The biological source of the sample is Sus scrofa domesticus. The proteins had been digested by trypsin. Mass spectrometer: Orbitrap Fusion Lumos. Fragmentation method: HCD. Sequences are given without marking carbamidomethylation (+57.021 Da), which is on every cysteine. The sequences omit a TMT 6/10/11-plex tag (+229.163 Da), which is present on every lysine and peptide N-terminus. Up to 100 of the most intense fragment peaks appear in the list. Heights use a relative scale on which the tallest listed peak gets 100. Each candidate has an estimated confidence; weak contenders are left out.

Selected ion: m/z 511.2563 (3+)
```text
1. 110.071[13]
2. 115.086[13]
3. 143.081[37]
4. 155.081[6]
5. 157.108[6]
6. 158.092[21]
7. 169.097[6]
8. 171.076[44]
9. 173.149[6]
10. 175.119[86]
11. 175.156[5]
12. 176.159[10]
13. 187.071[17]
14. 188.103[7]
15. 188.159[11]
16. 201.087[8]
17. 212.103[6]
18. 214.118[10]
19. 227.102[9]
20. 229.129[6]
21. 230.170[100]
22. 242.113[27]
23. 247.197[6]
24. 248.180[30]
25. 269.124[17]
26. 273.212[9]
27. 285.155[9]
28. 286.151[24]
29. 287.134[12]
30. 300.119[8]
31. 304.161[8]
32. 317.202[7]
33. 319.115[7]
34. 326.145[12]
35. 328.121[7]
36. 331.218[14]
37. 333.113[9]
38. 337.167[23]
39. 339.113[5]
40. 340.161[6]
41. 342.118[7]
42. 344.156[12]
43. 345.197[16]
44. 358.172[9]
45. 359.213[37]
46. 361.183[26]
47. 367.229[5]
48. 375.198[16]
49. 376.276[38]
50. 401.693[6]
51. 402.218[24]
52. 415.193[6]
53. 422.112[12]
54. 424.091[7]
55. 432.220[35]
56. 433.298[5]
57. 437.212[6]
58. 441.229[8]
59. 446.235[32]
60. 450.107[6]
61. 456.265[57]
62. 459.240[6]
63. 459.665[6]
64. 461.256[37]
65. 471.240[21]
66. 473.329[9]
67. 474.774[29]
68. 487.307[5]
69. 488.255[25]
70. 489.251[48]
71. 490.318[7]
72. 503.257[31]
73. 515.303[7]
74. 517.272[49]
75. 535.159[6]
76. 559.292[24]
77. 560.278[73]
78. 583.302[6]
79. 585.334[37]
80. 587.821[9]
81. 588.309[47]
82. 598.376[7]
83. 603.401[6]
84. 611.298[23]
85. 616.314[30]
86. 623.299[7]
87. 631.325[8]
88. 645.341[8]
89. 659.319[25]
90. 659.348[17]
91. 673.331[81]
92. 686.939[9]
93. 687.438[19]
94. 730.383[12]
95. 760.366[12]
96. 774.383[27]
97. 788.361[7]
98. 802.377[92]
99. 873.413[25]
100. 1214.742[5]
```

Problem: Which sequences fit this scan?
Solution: EEAGGEAAAAAAER, near certain

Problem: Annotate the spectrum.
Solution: y1-H2O+ at 157.108; y1-NH3+ at 158.092; y1+ at 175.119; y3++ at 188.103; internal AAA at 214.118; whole tag at 230.170; internal AAAA at 285.155; y2-H2O+ at 286.151; y2-NH3+ at 287.134; y2+ at 304.161; a1+ at 331.218; y3-NH3+ at 358.172; b1+ at 359.213; y3+ at 375.198; y4+ at 446.235; b2+ at 488.255; y5+ at 517.272; b3+ at 559.292; y6+ at 588.309; b4+ at 616.314; a5+ at 645.341; y7+ at 659.348; b5+ at 673.331; y8+ at 730.383; a6+ at 774.383; b6+ at 802.377; b7+ at 873.413

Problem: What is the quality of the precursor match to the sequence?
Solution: A theoretical m/z of 511.2565 puts the error at -0.4 ppm.

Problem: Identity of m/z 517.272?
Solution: Peak m/z 517.272 -> y5+: the last 5 residues (AAAER), charge 1+.

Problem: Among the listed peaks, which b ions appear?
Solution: b1, b2, b3, b4, b5, b6 and b7.